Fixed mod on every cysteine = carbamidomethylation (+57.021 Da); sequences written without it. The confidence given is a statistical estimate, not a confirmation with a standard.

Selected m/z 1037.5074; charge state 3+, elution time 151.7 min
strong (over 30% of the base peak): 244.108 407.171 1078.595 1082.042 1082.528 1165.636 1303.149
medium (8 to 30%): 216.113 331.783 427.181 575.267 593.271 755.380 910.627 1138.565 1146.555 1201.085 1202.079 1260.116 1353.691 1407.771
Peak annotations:
m/z 755.380: y6+
m/z 1078.595: y9+
m/z 1165.636: y10+
m/z 1407.771: y12+
m/z 1082.042: y19++
m/z 1303.149: y23++
m/z 244.108: b2+
m/z 407.171: b3+
m/z 593.271: b5+
m/z 1201.085: y21-H2O++
m/z 575.267: b5-H2O+
m/z 216.113: a2+
m/z 427.181: int PEEA
Candidates, best first:
1. GWYVSVQQPEEAEAEELSPLLSNELHR	fairly high
PTMs: none; Formula: C137H208N36O47; Theoretical neutral mass: 3109.4993 Da; Precursor mass error: +0.4 ppm; From protein: Solute carrier family 38 member 6 (SLC38A6, Q8IZM9); Residues: 13-39; Taxon: Homo sapiens; Observed mass: 3109.500 Da; Stretches of unproven order: G1-W2, V6-Q8, P9-E15, E16-L17, P19-L21, S22-R27

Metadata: The biological material was derived from Homo sapiens. The sample: strain: OVCAR5; material: exosomes from cell culture; health: epithelial ovarian cancer; method: Q Exactive LC-MS/MS. Protease for the digest: trypsin. Fragmented using HCD.